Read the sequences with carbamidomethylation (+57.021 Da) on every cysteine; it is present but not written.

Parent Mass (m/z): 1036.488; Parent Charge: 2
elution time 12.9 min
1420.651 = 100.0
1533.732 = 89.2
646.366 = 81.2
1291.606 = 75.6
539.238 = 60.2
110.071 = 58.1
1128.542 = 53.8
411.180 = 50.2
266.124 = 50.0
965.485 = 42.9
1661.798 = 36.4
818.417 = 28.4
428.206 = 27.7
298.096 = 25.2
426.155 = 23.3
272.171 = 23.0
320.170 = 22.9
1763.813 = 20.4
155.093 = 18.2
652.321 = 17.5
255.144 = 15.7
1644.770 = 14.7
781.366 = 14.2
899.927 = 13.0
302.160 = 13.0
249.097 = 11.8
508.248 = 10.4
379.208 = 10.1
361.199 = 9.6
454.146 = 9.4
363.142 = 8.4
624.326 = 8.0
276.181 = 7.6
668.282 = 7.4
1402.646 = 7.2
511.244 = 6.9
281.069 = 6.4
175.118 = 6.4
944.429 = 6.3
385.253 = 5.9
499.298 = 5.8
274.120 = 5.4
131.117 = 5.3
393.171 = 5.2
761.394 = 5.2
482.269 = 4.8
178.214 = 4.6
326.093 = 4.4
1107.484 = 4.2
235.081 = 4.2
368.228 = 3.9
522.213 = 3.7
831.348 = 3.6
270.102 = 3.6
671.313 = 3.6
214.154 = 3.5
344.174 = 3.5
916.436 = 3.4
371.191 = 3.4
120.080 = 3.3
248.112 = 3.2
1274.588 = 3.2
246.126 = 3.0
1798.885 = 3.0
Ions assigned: 175.12 = y1 +R | 272.17 = y2 +P | 385.25 = y3 +L | 499.30 = y4 +N | 646.37 = y5 +F | 761.39 = y6 +D | 818.42 = y7 +G | 965.49 = y8 +F | 1128.54 = y9 +Y | 1291.61 = y10 +Y | 1420.65 = y11 +E | 1533.73 = y12 +I | 1661.80 = y13 +Q | 899.93 = y14 2+ +H | 274.12 = b2 +IC | 411.18 = b3 +H | 539.24 = b4 +Q | 652.32 = b5 +I | 781.37 = b6 +E | 944.43 = b7 +Y | 1107.48 = b8 +Y | 255.14 = y2-NH3 | 368.23 = y3-NH3 | 482.27 = y4-NH3 | 1274.59 = y10-NH3 | 1402.65 = y11-H2O | 1644.77 = y13-NH3 | 393.17 = b3-H2O | 522.21 = b4-NH3 | 246.13 = a2 | 511.24 = a4 | 624.33 = a5 | 916.44 = a7 | 266.12 = internal HQ | 270.10 = internal CH-CO | 298.10 = internal CH | 371.19 = internal QIE | 379.21 = internal HQI | 426.16 = internal CHQ | 508.25 = internal HQIE | 110.07 = imm. H | 120.08 = imm. F
Suggested sequence: ICHQIEYYFGDFNLPR 99%
Intensity explained: 83% | Cleavages seen: 14 of 15 | Measured neutral mass: 2070.961 Da | Order not shown by the fragments: I1-C2

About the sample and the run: Sample conditions: material: cells. The protein sample was treated with trypsin for digestion. Which instrument? Orbitrap Fusion Lumos.